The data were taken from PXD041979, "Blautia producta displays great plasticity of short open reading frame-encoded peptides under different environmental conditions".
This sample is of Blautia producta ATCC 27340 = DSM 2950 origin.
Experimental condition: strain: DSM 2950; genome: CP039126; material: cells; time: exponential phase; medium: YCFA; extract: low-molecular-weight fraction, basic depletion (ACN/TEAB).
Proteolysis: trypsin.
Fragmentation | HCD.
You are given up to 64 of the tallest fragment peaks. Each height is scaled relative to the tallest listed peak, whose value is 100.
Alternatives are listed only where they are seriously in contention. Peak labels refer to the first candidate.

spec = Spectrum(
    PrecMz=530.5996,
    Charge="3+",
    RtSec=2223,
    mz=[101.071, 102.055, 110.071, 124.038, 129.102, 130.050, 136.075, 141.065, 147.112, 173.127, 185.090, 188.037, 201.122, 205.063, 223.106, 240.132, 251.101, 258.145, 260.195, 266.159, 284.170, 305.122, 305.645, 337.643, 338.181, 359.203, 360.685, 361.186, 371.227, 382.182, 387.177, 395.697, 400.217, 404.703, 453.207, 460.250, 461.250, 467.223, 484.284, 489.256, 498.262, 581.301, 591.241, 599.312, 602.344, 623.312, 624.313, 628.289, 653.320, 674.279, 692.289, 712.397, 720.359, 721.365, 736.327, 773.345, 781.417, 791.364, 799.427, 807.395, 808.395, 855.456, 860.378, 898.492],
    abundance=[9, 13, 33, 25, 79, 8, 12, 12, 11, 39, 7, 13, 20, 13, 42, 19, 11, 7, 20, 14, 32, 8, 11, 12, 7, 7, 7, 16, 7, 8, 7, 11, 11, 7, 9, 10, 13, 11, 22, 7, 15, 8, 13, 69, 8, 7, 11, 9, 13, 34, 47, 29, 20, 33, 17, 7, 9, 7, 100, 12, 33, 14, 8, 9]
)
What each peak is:
y(7)	799.43
y(1)-H2O	129.10
y(5)	599.31
b(6)	692.29
int. TV-CO	173.13
b(6)-H2O	674.28
Imm-H	110.07
y(2)	284.17
y(6)	712.40
y(4)	484.28
int. TV	201.12
int. KE-H2O	240.13
y(2)-H2O	266.16
b(5)	591.24
b(2)	205.06
Imm-E	102.06
b(6)-H2O(2+)	337.64
b(2)-CH4SO	141.07
y(1)	147.11
y(7)(2+)	400.22
b(6)-CH4SO	628.29
y(7)-H2O	781.42
int. DSLH	453.21
y(8)	898.49
b(8)-H2O	860.38
y(5)-H2O	581.30
b(7)	791.36
int. KE	258.15
b(7)-H2O(2+)	387.18
b(7)-H2O	773.35
int. SLH	338.18
Leading candidate: M(+15.99)GKEETVSLDSLHK - 99%
Chemical formula: C66H112N18O25S; Mass error: +0.2 ppm; Intensity explained: 61%; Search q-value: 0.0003; Protein: Helix-turn-helix transcriptional regulator (GXM18_11905, A0ABX6JBJ5); Location: 36-49; Organism: Blautia producta; Measured neutral mass: 1588.777 Da; Order not shown by the fragments: M1-G2, K3-E5, S11-L12